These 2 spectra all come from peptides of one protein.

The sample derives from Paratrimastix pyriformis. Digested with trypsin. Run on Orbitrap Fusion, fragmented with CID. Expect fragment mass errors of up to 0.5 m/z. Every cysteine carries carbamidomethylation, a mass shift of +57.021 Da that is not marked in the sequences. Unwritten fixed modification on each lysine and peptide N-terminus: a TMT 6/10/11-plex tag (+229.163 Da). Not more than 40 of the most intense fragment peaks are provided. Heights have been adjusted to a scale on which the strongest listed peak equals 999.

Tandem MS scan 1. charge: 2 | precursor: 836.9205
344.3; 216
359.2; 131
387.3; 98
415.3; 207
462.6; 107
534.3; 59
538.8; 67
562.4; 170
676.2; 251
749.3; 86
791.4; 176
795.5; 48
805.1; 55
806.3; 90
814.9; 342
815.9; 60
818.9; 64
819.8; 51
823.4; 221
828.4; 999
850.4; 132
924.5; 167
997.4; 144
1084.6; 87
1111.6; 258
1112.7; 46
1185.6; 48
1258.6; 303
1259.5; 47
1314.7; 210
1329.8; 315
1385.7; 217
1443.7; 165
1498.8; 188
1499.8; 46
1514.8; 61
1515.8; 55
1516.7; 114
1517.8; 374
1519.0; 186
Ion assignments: y3 +AIR 359.2, y6 +CTE 749.3, y7 +T 850.4, y8 +F 997.4, y9 +N 1111.6, y10 +F 1258.6, y11 +A 1329.8, b1 +N 344.3, b2 +A 415.3, b3 +F 562.4, b4 +N 676.2, b5 +F 823.4, b6 +T 924.5, b7 +C 1084.6, b8 +T 1185.6, b9 +E 1314.7, b10 +A 1385.7, b11 +I 1498.8, a2 387.3, a3 534.3, a5 795.5, precursor-H2O^2+ 828.4, y9 isotope 1112.7, y10 isotope 1259.5, b11 isotope 1499.8
Top candidate: NAFNFTCTEAIR
Estimated confidence: very strong, 99%

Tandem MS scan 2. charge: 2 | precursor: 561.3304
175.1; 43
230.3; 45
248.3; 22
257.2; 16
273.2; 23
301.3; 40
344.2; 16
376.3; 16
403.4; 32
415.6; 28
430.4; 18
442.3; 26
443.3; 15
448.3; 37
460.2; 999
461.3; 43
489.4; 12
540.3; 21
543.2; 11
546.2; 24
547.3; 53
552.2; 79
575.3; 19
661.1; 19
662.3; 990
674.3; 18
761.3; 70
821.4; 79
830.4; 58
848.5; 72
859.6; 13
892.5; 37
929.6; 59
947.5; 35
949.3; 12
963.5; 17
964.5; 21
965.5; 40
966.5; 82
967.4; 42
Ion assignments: y1 +R 175.1, y4 +VSV 460.2, y7 +FVD 821.4, b1 +A 301.3, b2 +F 448.3, b3 +V 547.3, b4 +D 662.3, b5 +V 761.3, b6 +S 848.5, b7 +V 947.5, y4-H2O 442.3, b6-H2O 830.4, b7-H2O 929.6, a1 273.2, precursor-H2O^2+ 552.2, y4 isotope 461.3
Top candidate: AFVDVSVR
Estimated confidence: very strong, 99%

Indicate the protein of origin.
glutamine--tRNA ligase (PAPYR_2615, A0ABQ8URK0).

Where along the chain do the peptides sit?
NAFNFTCTEAIR (622-633), AFVDVSVR (703-710).

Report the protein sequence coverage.
The protein has 764 residues and they cover 20 of them (3%).